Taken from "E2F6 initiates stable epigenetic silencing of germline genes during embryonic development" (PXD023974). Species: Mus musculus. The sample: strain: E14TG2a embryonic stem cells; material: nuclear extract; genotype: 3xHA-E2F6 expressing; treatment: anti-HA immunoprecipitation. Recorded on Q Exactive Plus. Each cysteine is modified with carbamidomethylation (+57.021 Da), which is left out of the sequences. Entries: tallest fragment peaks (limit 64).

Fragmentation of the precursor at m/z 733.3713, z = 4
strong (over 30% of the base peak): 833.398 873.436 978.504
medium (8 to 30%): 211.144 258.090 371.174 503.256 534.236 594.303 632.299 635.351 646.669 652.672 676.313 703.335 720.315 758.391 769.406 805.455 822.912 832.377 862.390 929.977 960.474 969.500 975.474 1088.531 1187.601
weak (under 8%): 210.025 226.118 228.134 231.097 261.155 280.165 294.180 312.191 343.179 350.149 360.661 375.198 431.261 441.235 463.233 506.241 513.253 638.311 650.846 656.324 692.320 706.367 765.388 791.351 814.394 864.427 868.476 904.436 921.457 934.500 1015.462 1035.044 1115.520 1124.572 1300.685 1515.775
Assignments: internal LP at 211.14, internal VQ at 228.13, internal TE at 231.10, internal PC at 258.09, internal PLT-H2O at 294.18, internal PLT at 312.19, internal YW at 350.15, internal PCI at 371.17, y3 at 375.20, internal PLTE at 441.24, internal IYW at 463.23, y4 at 503.26, b5 at 513.25, internal PCIY at 534.24, y10^2 at 594.30, y5 at 632.30, y11^2 at 650.85, y17^3 at 652.67, internal PLTESQ at 656.32, b6 at 676.31, y6 at 703.34, y12-NH3^2 at 706.37, internal PCIYW at 720.32, y13^2 at 758.39, y14^2 at 822.91, y7 at 832.38, internal PCIYWL at 833.40, b7 at 862.39, y15-H2O^2 at 864.43, y15^2 at 873.44, y16-NH3^2 at 921.46, y16^2 at 929.98, y8 at 960.47, y17-H2O^2 at 969.50, b8 at 975.47, y17^2 at 978.50, y18^2 at 1035.04, y9 at 1088.53, y10 at 1187.60, y11 at 1300.69, y13 at 1515.78
Possible peptides:
1) AAPCIYWLPLTESQIVQKEAEQAER: almost certain
Modifications: only the fixed ones
Molecular formula: C130H204N34O41S
Precursor error: -2.8 ppm
From protein: Apoptotic chromatin condensation inducer in the nucleus (Acin1, Q9JIX8)
Position in protein: 1219-1243
Organism: Mus musculus
Observed mass: 2929.456 Da
Order not fixed by the main ion series: A1-I5, S13-Q14, A23-R25